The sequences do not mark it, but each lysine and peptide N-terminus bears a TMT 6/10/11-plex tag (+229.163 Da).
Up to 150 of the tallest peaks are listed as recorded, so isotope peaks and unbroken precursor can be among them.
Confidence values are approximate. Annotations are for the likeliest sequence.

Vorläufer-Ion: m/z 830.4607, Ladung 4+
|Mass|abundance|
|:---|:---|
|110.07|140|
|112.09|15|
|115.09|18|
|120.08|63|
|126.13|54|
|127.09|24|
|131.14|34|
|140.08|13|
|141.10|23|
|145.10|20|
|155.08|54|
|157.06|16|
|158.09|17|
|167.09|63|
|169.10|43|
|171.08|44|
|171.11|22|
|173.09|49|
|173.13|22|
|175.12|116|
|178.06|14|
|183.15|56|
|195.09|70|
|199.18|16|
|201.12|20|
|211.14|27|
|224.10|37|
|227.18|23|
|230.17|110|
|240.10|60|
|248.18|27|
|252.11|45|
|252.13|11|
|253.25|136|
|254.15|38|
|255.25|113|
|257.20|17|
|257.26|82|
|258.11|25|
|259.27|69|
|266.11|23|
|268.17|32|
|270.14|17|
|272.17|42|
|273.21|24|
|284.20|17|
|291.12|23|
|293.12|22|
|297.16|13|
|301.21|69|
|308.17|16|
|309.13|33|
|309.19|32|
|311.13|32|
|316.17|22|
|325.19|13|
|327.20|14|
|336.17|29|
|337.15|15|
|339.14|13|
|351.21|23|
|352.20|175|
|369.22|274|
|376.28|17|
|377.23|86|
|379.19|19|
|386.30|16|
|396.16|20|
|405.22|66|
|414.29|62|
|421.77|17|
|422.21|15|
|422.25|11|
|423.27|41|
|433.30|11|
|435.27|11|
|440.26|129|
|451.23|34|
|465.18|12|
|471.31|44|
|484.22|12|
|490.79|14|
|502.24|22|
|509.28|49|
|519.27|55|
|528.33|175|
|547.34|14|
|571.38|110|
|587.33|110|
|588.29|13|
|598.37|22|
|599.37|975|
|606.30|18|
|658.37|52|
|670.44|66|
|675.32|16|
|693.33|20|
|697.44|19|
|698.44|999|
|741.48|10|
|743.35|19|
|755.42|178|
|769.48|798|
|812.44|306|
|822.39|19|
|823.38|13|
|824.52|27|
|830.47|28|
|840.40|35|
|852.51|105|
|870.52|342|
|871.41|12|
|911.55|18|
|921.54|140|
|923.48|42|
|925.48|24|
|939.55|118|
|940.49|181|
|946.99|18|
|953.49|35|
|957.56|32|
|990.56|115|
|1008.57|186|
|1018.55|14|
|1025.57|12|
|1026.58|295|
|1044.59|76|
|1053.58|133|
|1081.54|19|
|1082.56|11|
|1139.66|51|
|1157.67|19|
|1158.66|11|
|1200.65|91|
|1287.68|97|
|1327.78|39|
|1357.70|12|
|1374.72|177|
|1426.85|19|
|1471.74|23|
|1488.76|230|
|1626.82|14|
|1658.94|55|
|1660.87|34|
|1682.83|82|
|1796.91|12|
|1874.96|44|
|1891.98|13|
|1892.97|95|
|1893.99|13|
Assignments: 175.12 [y1] | 272.17 [y2] | 369.22 [y3] | 440.26 [y4] | 587.33 [y5] | 658.37 [y6] | 755.42 [y7] | 812.44 [y8] | 940.49 [y9] | 1053.58 [y10] | 1200.65 [y11] | 1287.68 [y12] | 1374.72 [y13] | 1488.76 [y14] | 1682.83 [y16] | 1892.97 [y18] | 946.99 [y18++] | 301.21 [b1] | 414.29 [b2] | 471.31 [b3] | 528.33 [b4] | 599.37 [b5] | 698.44 [b6] | 769.48 [b7] | 870.52 [b8] | 957.56 [b9] | 1044.59 [b10] | 1157.67 [b11] | 1327.78 [b13] | 1426.85 [b14] | 158.09 [y1-NH3] | 351.21 [y3-H2O] | 352.20 [y3-NH3] | 923.48 [y9-NH3] | 1471.74 [y14-NH3] | 1874.96 [y18-H2O] | 852.51 [b8-H2O] | 939.55 [b9-H2O] | 1026.58 [b10-H2O] | 1139.66 [b11-H2O] | 273.21 [a1] | 386.30 [a2] | 571.38 [a5] | 670.44 [a6] | 741.48 [a7] | 127.09 [int. GP-CO] | 141.10 [int. PA-CO] | 145.10 [int. AT-CO] | 155.08 [int. GP] | 167.09 [int. GH-CO] | 169.10 [int. PA] | 171.11 [int. LG] | 173.09 [int. AT] | 173.13 [int. SL-CO] | 183.15 [int. PL-CO] | 195.09 [int. GH] | 199.18 [int. LL-CO] | 201.12 [int. SL] | 211.14 [int. PL] | 227.18 [int. LL] | 252.11 [int. HN] | 254.15 [int. GVP] | 268.17 [int. PLG] | 284.20 [int. LLG] | 308.17 [int. LGH] | 309.13 [int. GHN] | 316.17 [int. PAF] | 339.14 [int. HNS] | 396.16 [int. GHNS] | 405.22 [int. PLGH] | 422.21 [int. LGHN] | 519.27 [int. PLGHN] | 606.30 [int. PLGHNS] | 112.09 [imm. R-NH3] | 120.08 [imm. F] | 230.17 [tag ion] | 126.13 [tag reporter] | 131.14 [tag reporter]
Interpretation: ALGGAVATSSLLGVPLGHNSSFLQGPAFAPPR
ID confidence: confident, 99%
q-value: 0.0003
Protein match: arginase (KIW84_076429, A0A9D4VY69)
Protein positions: 53-84
Organism: Pisum sativum
Measured neutral mass: 3317.814 Da
Stretches of unproven order: L12-G13, P15-L16, G17-H18

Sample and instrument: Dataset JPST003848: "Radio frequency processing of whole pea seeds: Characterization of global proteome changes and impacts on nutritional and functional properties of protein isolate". Biological source: Lathyrus oleraceus subsp. oleraceus. Proteolysis was carried out with trypsin. Spectrometer: Q Exactive.